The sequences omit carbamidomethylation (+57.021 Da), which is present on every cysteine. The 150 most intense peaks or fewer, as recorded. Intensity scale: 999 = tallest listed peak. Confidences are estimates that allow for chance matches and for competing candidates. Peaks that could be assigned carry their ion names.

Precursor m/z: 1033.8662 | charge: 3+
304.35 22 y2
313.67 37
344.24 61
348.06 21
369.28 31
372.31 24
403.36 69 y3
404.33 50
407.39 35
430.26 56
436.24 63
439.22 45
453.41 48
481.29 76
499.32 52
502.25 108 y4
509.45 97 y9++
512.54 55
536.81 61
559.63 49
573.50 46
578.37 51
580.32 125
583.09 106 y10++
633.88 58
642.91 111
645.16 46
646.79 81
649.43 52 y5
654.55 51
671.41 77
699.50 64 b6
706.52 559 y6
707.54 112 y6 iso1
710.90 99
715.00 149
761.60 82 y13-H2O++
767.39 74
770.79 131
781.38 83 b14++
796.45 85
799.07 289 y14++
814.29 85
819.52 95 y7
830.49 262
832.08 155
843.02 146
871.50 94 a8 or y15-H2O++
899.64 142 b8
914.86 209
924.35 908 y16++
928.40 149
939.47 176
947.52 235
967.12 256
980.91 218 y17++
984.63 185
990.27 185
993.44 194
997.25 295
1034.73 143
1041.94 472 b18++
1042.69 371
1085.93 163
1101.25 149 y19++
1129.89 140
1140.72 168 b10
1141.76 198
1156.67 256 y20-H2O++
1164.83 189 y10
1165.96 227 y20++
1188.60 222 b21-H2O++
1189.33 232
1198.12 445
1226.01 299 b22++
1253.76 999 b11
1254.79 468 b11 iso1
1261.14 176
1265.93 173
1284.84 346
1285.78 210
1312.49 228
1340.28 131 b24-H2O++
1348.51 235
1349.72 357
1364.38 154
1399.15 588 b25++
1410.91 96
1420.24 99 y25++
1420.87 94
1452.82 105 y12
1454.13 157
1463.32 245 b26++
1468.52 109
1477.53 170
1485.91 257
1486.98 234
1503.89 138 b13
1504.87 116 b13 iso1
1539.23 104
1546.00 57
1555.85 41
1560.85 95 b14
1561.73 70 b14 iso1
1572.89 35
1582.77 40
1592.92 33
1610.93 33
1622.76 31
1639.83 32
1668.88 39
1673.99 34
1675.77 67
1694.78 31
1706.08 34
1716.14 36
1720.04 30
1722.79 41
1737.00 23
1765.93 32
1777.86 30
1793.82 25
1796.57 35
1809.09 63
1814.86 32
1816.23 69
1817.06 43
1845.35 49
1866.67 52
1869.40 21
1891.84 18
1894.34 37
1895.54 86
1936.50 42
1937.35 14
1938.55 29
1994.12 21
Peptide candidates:
  IFPEVLAEQLISYGSCQFPTLGFVVER	0.99
PTMs: only the fixed ones
Formula: C144H219N33O41S
Calculated monoisotopic mass: 3098.5787 Da
Mass error: -0.6 ppm
Intensity explained: 43%
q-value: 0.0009
Protein match: DNA topoisomerase 3-alpha (TOP3A, Q13472)
Location: 229-255
Organism: Homo sapiens
Precursor neutral mass: 3098.577 Da
Residues whose order the peaks leave open: I1-F2, P3-L6, Q9-L10, S12-Y13, C16-Q17, P19-T20

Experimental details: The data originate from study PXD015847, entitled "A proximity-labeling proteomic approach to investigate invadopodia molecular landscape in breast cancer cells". Sample species: Homo sapiens. Conditions of this sample: strain: MDA-MB-231; material: cells; extract: avidin pulldown of biotinylated proteins. The enzyme used for digestion was trypsin. The experiment used LTQ Orbitrap Velos as its mass spectrometer. Fragment m/z values are accurate only to about 0.5.